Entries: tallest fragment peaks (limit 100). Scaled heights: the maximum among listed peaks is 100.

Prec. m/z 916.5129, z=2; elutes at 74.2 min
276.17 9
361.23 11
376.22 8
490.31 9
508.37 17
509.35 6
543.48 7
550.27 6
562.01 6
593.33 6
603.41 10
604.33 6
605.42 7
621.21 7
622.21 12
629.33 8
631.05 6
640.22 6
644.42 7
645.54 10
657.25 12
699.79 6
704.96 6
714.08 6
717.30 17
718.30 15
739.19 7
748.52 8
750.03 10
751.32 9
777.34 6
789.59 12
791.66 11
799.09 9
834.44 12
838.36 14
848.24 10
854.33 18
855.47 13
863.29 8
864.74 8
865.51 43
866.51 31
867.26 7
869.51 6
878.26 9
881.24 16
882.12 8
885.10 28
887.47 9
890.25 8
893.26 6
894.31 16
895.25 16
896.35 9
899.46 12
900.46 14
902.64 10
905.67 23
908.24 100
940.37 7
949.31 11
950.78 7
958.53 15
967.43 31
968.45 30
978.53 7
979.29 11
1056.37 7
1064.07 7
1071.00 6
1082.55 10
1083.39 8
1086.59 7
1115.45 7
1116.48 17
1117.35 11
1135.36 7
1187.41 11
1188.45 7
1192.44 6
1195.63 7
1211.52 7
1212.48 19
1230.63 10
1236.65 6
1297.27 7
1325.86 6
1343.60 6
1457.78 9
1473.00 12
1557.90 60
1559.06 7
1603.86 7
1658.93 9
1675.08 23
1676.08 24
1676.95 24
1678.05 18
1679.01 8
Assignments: 376.22 (y1); 490.31 (y2); 603.41 (y3); 717.30 (y4); 854.33 (y5); 967.43 (y6); 1082.55 (y7); 361.23 (b1); 508.37 (b2); 621.21 (b3); 865.51 (b5); 978.53 (b6); 1115.45 (b7); 1212.48 (b8-NH3); 593.33 (a3); 908.24 (precursor-NH3++); 509.35 (b2 13C); 855.47 (y5 13C); 866.51 (b5 13C); 1083.39 (y7 13C)
Putative IDs:
1) (tmt)-MFIEDLHNLNK(tmt) (0.99)
Modifications: a TMT 6/10/11-plex tag on the N-terminus and a TMT 6/10/11-plex tag on K11
Formula: C77[13C]8H136N18[15N]2O22S
Calculated monoisotopic mass: 1831.0068 Da
Bond coverage: 10 of 10
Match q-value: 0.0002
Source protein: Large ribosomal subunit protein mL51 (Mrpl51, Q9CPY1)
Observed mass: 1831.011 Da
Order not fixed by the main ion series: none

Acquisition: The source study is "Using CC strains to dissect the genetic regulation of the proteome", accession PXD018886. The origin of the sample is Mus musculus. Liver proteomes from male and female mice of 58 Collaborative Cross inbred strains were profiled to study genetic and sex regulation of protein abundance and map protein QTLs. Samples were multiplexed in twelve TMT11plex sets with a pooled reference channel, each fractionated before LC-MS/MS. Sample conditions: material: liver; strain: Collaborative Cross inbred strains (mixed); mixed: 10 Collaborative Cross mice of both sexes plus pooled reference channel. For digestion, trypsin was used. Precursors were fragmented using CID; instrument: Orbitrap Fusion Lumos. MS2 resolution: low (0.5 m/z tolerance).